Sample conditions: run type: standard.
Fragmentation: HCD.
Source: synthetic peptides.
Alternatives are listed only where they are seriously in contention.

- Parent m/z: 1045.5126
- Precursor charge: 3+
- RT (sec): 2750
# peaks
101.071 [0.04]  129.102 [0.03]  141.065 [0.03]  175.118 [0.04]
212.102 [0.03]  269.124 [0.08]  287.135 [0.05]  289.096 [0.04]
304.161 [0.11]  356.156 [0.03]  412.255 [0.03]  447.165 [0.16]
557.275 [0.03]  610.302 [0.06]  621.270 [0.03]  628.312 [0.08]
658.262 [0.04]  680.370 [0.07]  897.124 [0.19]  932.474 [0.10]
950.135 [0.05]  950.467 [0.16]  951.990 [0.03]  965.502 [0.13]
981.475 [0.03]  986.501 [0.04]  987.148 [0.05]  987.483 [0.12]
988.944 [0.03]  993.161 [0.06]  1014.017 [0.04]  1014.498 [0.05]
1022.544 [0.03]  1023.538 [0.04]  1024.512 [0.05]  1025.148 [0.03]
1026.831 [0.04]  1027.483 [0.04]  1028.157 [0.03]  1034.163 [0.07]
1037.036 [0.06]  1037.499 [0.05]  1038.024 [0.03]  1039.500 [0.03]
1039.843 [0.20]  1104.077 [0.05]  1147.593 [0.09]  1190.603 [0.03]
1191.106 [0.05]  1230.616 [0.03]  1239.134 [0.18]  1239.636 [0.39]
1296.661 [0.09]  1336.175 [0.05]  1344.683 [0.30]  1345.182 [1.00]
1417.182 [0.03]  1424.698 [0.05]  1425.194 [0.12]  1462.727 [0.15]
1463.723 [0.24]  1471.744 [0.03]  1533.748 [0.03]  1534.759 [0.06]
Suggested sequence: GTQC(+57.02)PNPSSYIPRLLTTNSDHMTFLQR
Estimated probability: 90%
Modifications: carbamidomethylation on C4
Precursor error: +2.8 ppm
Residues whose order the peaks leave open: G1-Q3, P5-N6, S8-I11, P12-D20, H21-Q26
Assigned peaks: 175.118 [y1], 932.474 [y7], 965.502 [y16++], 1190.603 [y20++], 1239.134 [y21++], 1344.683 [y23++], 1424.698 [y24++], 950.135 [y24+++], 287.135 [b3], 447.165 [b4], 658.262 [b6], 1230.616 [y21-NH3++], 1336.175 [y23-NH3++], 141.065 [b2-H2O], 269.124 [b3-H2O], 1039.500 [precursor-H2O+++], 1039.843 [precursor-NH3+++], 101.071 [immonium Q], 1191.106 [y20++ isotope], 1239.636 [y21++ isotope], 1425.194 [y24++ isotope]